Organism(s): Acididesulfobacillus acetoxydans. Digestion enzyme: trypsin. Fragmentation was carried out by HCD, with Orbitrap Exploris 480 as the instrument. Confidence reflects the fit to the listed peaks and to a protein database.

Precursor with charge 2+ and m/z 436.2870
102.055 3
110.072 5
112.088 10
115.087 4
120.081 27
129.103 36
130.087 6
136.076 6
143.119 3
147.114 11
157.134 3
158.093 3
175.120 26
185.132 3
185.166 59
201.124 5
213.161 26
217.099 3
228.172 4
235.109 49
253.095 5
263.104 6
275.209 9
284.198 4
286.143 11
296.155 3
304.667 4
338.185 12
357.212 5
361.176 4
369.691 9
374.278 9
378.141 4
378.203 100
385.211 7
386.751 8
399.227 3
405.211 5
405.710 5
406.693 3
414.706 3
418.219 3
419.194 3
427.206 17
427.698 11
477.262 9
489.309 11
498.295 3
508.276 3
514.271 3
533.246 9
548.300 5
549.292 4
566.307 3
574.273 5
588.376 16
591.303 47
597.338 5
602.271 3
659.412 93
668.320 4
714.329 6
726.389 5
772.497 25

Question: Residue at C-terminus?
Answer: It is lysine (K).

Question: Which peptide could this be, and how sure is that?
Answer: VLAVDVKK
Chance of being right: 99%

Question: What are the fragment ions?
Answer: y6 659.412, a2 185.166, y1-H2O 129.103, b2 213.161, y7 772.497, y5 588.376, y1 147.114, y4 489.309, int(AVD) 286.143, y3 374.278, y2 275.209, y7²⁺ 386.751, int(AVDV) 385.211, y1-NH3 130.087, b3 284.198, b5 498.295, int(LAVD) 399.227

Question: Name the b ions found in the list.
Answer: b2, b3 and b5.

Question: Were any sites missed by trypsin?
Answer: The enzyme failed to cut after K7, giving a count of 1.

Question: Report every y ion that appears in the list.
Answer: y1, y2, y3, y4, y5, y6 and y7.

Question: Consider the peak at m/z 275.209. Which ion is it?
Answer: For m/z 275.209, the assignment is y2: the last 2 residues (KK), charge 1+.